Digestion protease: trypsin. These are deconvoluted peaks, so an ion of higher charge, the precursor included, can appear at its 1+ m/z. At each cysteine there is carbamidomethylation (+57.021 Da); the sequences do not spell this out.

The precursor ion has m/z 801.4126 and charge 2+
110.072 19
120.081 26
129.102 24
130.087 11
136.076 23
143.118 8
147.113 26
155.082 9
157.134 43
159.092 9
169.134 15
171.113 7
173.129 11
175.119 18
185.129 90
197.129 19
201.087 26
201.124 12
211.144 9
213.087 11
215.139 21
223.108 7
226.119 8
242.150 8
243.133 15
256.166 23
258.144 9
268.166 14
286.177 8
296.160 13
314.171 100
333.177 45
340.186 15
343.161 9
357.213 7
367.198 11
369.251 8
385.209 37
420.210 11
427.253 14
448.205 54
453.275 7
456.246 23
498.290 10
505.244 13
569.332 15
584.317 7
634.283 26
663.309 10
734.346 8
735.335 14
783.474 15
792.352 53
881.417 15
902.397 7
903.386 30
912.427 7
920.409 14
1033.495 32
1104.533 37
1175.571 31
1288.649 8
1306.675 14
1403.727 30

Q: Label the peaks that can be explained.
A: y1 at 147.11; y3 at 333.18; y4 at 448.21; y5 at 634.28; y6 at 735.34; y7 at 792.35; y8 at 920.41; y9 at 1033.50; y10 at 1104.53; y11 at 1175.57; y12 at 1288.65; b2 at 185.13; b3 at 314.17; b4 at 427.25; b5 at 498.29; b6 at 569.33; y1-H2O at 129.10; y1-NH3 at 130.09; y2-H2O at 258.14; y8-H2O at 902.40; y8-NH3 at 903.39; b3-H2O at 296.16; a2 at 157.13; a3 at 286.18; internal AE at 201.09; internal EL-CO at 215.14; internal LQ at 242.15; internal EL at 243.13; internal LAA at 256.17; internal LAAL at 369.25; internal AELA at 385.21; immonium W at 159.09

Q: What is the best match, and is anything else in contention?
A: IAELAALQGTWDGEK
Est. probability: 99%

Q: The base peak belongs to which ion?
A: m/z 314.171 is assigned as b3, that is, the first 3 residues (IAE), charge 1+.

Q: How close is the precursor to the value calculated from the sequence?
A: Using the theoretical m/z of 801.4121, one obtains an error of +0.6 ppm.

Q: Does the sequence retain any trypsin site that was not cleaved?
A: It has none.